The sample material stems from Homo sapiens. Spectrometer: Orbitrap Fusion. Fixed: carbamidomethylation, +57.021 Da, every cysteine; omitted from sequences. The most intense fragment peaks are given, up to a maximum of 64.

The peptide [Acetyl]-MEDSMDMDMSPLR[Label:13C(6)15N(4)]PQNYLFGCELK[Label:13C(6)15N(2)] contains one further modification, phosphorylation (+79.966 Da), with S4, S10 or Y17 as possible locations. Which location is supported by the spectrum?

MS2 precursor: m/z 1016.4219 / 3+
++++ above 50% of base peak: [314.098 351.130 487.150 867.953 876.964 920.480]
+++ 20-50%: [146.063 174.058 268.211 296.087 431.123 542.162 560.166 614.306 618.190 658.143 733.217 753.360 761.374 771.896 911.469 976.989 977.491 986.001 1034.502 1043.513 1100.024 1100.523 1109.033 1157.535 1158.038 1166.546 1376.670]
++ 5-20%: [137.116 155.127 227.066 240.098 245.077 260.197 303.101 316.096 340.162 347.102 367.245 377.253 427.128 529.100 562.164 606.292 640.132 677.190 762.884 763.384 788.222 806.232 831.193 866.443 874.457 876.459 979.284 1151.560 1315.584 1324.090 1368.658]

Evidence: y15(2+) at 920.480, y16(2+) at 986.001 and y17(2+) at 1043.513. Fits S4. Does not fit S10. ion(s): y14(2+) at 876.964, y15(2+) at 920.480 and y16(2+) at 986.001 | fits: S4 | does not fit: Y17. The peptide is [Acetyl]-MEDS[Phospho]MDMDMSPLR[Label:13C(6)15N(4)]PQNYLFGCELK[Label:13C(6)15N(2)]; the site is S4.

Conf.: very high, 99%
Annotation: y1-18 at 137.116, a1 at 146.063, y1 at 155.127, b1 at 174.058, int(ED-18) at 227.066, int(ED) at 245.077, y2 at 268.211, b2 at 303.101, int(PQN) at 340.162, int(GCE) at 347.102, int(PLR[Label:13C(6)15N(4)]) at 377.253, b4-98 at 487.150, int(DS[Phospho]MD) at 529.100, y5 at 614.306, b5-98 at 618.190, b6-98 at 733.217, y6 at 761.374, y12-18(2+) at 762.884, y12-17(2+) at 763.384, y12(2+) at 771.896, b6 at 831.193, y14-18(2+) at 867.953, y7 at 874.457, y14(2+) at 876.964, y15-18(2+) at 911.469, y15(2+) at 920.480, y16-18(2+) at 976.989, y16-17(2+) at 977.491, b8-98 at 979.284, y16(2+) at 986.001, y17-18(2+) at 1034.502, y17(2+) at 1043.513, y18-18(2+) at 1100.024, y18-17(2+) at 1100.523, y18(2+) at 1109.033, y9 at 1151.560, y19-18(2+) at 1157.535, y19-17(2+) at 1158.038, y19(2+) at 1166.546, y22-98(2+) at 1324.090, y11 at 1376.670